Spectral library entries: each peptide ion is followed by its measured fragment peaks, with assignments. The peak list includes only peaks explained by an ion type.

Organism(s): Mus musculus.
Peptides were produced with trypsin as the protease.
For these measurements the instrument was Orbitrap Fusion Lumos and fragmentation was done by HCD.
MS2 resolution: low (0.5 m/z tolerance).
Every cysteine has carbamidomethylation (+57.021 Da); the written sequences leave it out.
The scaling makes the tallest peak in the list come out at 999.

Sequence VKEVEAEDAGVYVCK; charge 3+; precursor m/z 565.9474
136.12 247 immonium Y
147.05 306 y1
228.05 133 b2
307.15 248 y2
357.18 127 b3
406.21 323 y3
450.81 157 b8^2+
456.23 136 b4 or y8^2+
486.20 139 b9^2+
556.49 144 y10^2+
569.23 999 y4
570.20 255 y4 13C
725.33 842 y6
726.30 314 y6 13C
796.34 154 y7
911.39 173 y8
1028.45 341 b10
1029.46 205 b10 13C
Reliability: almost certain

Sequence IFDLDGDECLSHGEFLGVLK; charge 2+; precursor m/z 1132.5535
147.09 837 y1
233.23 693 a2
260.19 999 y2
359.14 327 y3
376.16 979 b3
416.28 771 y4
417.27 206 y4 13C
529.26 412 y5
676.24 337 y6
776.24 252 b7
805.43 312 y7
830.81 916 y15^2+
862.35 541 y8
863.41 373 y8 13C
888.24 443 y16^2+
944.89 570 y17^2+
999.40 523 y9
1000.47 234 y9 13C
1002.44 585 y18^2+
1075.87 349 y19^2+
1086.50 804 y10
1087.38 580 y10 13C
1123.46 482 prec-18^2+
1199.56 546 y11
1200.73 263 y11 13C
1359.79 325 y12
1402.48 370 b12
1488.66 780 y13
1588.59 198 b14
1660.67 518 y15
1661.67 581 y15 13C
1735.74 216 b15
1775.51 302 y16
1776.65 364 y16 13C
Reliability: almost certain

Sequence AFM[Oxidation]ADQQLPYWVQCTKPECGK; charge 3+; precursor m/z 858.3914
147.17 127 y1
218.98 258 b2
366.14 259 b3
554.22 154 y9^2+
590.18 348 y5
603.72 107 y10^2+
696.81 99 y11^2+
718.23 133 y6
808.24 122 b7
819.30 147 y7
826.82 999 y13^2+
883.82 312 y14^2+
921.33 111 b8
979.43 136 y8
1011.36 127 y16^2+
1068.99 297 y17^2+
1104.34 233 y18^2+
1107.37 183 y9
1177.95 107 y19^2+
1206.45 206 y10
1652.66 304 y13
1653.70 231 y13 13C
Reliability: almost certain